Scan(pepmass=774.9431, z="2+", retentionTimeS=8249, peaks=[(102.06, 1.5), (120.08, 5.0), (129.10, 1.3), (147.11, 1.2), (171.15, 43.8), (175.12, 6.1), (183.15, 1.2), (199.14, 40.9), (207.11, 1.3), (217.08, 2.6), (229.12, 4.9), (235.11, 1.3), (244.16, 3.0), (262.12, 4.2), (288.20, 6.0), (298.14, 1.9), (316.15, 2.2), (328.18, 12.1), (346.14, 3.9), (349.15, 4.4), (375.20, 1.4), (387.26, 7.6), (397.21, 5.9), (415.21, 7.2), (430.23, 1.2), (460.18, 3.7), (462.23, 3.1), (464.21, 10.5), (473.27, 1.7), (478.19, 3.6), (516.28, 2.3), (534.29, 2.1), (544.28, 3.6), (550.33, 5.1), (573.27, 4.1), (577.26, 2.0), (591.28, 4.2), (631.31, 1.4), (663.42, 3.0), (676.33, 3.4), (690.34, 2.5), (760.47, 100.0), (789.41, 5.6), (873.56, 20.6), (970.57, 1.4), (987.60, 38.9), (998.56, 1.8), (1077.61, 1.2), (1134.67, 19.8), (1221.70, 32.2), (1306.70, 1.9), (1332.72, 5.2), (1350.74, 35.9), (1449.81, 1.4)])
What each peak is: 760.47: y6; 171.15: a2; 199.14: b2; 987.60: y8; 1350.74: y11; 1221.70: y10; 873.56: y7; 1134.67: y9; 328.18: b3; 175.12: y1; 288.20: y2; 397.21: b4-18; 789.41: b7; 1332.72: y11-18; 550.33: y4; 120.08: immonium F; 229.12: internal-VE; 349.15: internal-SFN; 262.12: internal-FN; 478.19: internal-ESFN; 544.28: b5-18; 676.33: b6; 462.23: internal-SFNL; 663.42: y5; 217.08: internal-ES; 316.15: internal-VES; 298.14: internal-VES-18; 375.20: internal-FNL; 1449.81: y12; 970.57: y8-17; 235.11: internal-SF; 207.11: internal-SF-28
Proposed peptide: VVESFNLPLYVIR 99%
Modified residues: none | Molecular formula: C74H117N17O19 | Calculated monoisotopic mass: 1547.8712 Da | Precursor mass error: +0.3 ppm | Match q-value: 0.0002 | Precursor neutral mass: 1547.872 Da

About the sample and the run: Species sampled: Heligmosomoides polygyrus bakeri. Experimental condition: material: excretory-secretory products; time: L4 stage (6 days post infection). The digest was prepared with trypsin. The spectra were recorded on LTQ Orbitrap Elite.